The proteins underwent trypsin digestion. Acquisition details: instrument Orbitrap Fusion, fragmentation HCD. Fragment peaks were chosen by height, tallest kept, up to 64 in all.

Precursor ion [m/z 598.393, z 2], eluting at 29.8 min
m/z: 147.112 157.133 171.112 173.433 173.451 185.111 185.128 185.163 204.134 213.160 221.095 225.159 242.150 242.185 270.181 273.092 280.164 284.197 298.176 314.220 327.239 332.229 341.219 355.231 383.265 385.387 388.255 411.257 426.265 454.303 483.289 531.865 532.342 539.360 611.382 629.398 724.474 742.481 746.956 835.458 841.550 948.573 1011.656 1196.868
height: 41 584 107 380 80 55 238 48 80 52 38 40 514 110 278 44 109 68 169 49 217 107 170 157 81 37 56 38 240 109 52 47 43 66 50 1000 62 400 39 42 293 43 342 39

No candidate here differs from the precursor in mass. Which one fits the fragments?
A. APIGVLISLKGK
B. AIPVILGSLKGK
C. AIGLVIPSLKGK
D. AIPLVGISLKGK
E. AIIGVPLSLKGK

Choice C (AIGLVIPSLKGK).

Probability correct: 99%
Labelled peaks:
m/z 147.112: y1
m/z 157.133: a2
m/z 171.112: int. IG
m/z 185.128: b2
m/z 185.163: int. LV-CO
m/z 204.134: y2
m/z 213.160: int. LV
m/z 242.150: b3
m/z 242.185: int. LK
m/z 270.181: int. GLV
m/z 280.164: int. IPS-H2O
m/z 284.197: int. IGL
m/z 298.176: int. IPS
m/z 314.220: y3-H2O
m/z 327.239: a4
m/z 332.229: y3
m/z 355.231: b4
m/z 383.265: int. IGLV
m/z 411.257: int. IPSL
m/z 454.303: b5
m/z 483.289: int. PSLKG
m/z 532.342: y5
m/z 611.382: y6-H2O
m/z 629.398: y6
m/z 724.474: y7-H2O
m/z 742.481: y7
m/z 841.550: y8
m/z 1011.656: y10